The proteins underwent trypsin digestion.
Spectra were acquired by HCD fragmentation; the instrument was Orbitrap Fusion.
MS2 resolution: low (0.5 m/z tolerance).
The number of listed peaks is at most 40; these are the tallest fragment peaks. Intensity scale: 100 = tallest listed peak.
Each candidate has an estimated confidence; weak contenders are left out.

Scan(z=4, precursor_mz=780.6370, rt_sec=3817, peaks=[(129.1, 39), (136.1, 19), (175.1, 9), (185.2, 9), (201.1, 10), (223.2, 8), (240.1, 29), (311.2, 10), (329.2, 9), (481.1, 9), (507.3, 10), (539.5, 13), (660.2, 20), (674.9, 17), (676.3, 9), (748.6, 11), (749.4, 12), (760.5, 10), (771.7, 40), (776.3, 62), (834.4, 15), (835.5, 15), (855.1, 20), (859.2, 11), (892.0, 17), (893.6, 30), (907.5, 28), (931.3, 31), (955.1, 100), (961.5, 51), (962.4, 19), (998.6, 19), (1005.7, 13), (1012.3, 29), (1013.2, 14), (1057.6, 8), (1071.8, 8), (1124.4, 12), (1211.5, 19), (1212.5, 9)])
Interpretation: EKALDALRQVGLENYAHSYPDELSGGMR
Estimated probability: 90%
Modifications: none | Calculated monoisotopic mass: 3118.5142 Da | Precursor mass error: +1.5 ppm | Backbone bonds with an ion: 10 of 27 | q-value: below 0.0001
Ion assignments:
ion	m/z
imm Y	136.1
y1	175.1
b2-H2O	240.1
b3	329.2
y9++	481.1
y5	507.3
y12++	674.9
y7	749.4
b14-H2O++	760.5
parent-H2O++++	776.3
y23+++	855.1
y24+++	893.6
y25+++	931.3
b17++	955.1
y9	961.5
y9 13C	962.4
y18++ or b18++	998.6
y10	1124.4
y11	1211.5
y11 13C	1212.5